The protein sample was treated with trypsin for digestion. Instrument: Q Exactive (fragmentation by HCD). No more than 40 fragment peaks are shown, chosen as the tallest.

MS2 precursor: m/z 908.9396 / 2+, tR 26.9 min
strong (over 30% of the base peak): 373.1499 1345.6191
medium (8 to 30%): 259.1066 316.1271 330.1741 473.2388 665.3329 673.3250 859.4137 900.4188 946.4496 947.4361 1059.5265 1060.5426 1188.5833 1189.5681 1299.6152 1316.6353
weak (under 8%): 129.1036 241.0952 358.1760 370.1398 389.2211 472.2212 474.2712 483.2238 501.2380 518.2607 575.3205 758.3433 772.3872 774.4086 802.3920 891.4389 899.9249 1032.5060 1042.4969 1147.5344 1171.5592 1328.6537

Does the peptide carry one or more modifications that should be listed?
No.

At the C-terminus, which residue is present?
K, that is, lysine.

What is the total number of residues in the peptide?
A total of 17 residues.

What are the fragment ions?
mz,ion
389.2211,y3 +NQK
518.2607,y4 +E
665.3329,y5 +F
802.3920,y6 +H
859.4137,y7 +G
946.4496,y8 +S
1059.5265,y9 +L
1188.5833,y10 +E
1316.6353,y11 +Q
772.3872,y14(2+) +GGL
501.2380,b6
758.3433,b8 +QE
1299.6152,b13
129.1036,y1-H2O
1042.4969,y9-NH3
1171.5592,y10-NH3
370.1398,b5-H2O
483.2238,b6-H2O
473.2388,a6
899.9249,precursor-H2O(2+)
900.4188,precursor-NH3(2+)

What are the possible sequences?
SGEGGLQELSGHFENQK
Confidence: very high

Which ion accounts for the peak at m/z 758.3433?
At m/z 758.3433 the ion is b8, which denotes the first 8 residues (SGEGGLQE), charge 1+.